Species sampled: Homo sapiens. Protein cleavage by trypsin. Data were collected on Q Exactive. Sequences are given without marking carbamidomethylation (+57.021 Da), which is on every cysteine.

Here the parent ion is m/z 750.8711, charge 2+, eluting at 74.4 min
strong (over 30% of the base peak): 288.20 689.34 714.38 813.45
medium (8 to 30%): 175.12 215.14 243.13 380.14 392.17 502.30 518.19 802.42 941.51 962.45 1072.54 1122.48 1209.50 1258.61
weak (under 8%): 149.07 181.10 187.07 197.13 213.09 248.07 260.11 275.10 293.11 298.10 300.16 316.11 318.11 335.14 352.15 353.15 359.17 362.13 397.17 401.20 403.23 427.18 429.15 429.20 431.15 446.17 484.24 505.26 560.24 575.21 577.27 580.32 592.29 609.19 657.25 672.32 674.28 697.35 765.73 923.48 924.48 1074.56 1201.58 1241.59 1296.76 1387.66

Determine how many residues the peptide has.
Peptide length = 13 residues.

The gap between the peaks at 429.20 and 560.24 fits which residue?
The gap amounts to 131.04; the matching residue is methionine (M) at residue mass 131.04.

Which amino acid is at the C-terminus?
R, arginine.

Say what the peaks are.
175.12 [y1] | 187.07 [internal EG] | 197.13 [internal VP] | 213.09 [internal PD] | 215.14 [a2] | 243.13 [b2] | 260.11 [internal MQ] | 288.20 [y2] | 298.10 [internal EGE-H2O] | 300.16 [b3] | 316.11 [internal EGE] | 318.11 [internal GEM] | 359.17 [internal MQV] | 401.20 [a4] | 403.23 [y3] | 427.18 [internal PDVD] | 429.20 [b4] | 446.17 [internal GEMQ] | 502.30 [y4] | 560.24 [b5] | 592.29 [y10-H2O^2] | 697.35 [y6-NH3] | 714.38 [y6] | 813.45 [y7] | 924.48 [y8-NH3] | 941.51 [y8] | 1072.54 [y9] | 1201.58 [y10] | 1241.59 [y11-NH3] | 1258.61 [y11] | 1387.66 [y12]

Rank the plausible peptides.
IEGEMQVPDVDIR (0.99)

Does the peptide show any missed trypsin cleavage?
Missed sites: 0.

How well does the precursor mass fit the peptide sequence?
Referenced to the computed m/z of 750.8718, the error is -0.9 ppm.

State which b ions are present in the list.
b2, b3, b4 and b5.